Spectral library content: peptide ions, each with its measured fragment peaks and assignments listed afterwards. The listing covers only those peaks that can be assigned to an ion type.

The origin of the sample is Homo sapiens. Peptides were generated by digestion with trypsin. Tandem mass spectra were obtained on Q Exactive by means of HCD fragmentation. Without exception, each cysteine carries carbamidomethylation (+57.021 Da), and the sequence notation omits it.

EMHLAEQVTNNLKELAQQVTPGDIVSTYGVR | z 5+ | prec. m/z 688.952
(110.071 140) [immonium H]
(136.075 294) [immonium Y]
(155.081 52) [int(PG)]
(159.112 107) [int(VS-CO)]
(175.118 141) [y(1)]
(187.107 47) [int(VS)]
(201.123 68) [int(VT)]
(270.108 534) [int(PGD)]
(331.208 214) [y(3)]
(341.678 114) [y(6)++]
(355.196 120) [int(VTPG)]
(371.155 132) [int(TPGD)]
(380.138 51) [b(3)-H2O]
(383.190 153) [int(PGDI)]
(391.213 51) [y(7)++]
(398.147 140) [b(3)]
(482.259 57) [int(PGDIV)]
(494.271 300) [y(4)]
(511.233 71) [b(4)]
(520.249 46) [b(9)++]
(582.303 249) [y(11)++]
(595.318 235) [y(5)]
(607.975 61) [b(16)+++]
(632.827 193) [y(12)++]
(650.662 53) [b(17)+++]
(650.992 72) [b(17)+++ iso1]
(664.344 51) [y(6)-H2O]
(682.350 999) [y(6)]
(693.349 131) [b(18)+++]
(711.307 79) [b(6)]
(726.368 118) [b(19)+++]
(746.387 51) [y(14)++]
(760.053 149) [b(20)+++]
(781.416 256) [y(7)]
(819.399 88) [b(14)++]
(839.365 121) [b(7)]
(849.756 52) [b(23)+++]
(875.941 89) [b(15)++]
(876.442 121) [b(15)++ iso1]
(887.448 86) [b(24)+++]
(911.460 187) [b(16)++]
(938.436 103) [b(8)]
(975.486 120) [b(17)++]
(1039.518 163) [b(18)++]
(1089.056 111) [b(19)++]
(1089.550 165) [b(30)+++]
(1131.063 83) [b(20)-NH3++]
(1139.578 210) [b(20)++]
(1163.599 99) [y(11)]
Reliability: 0.99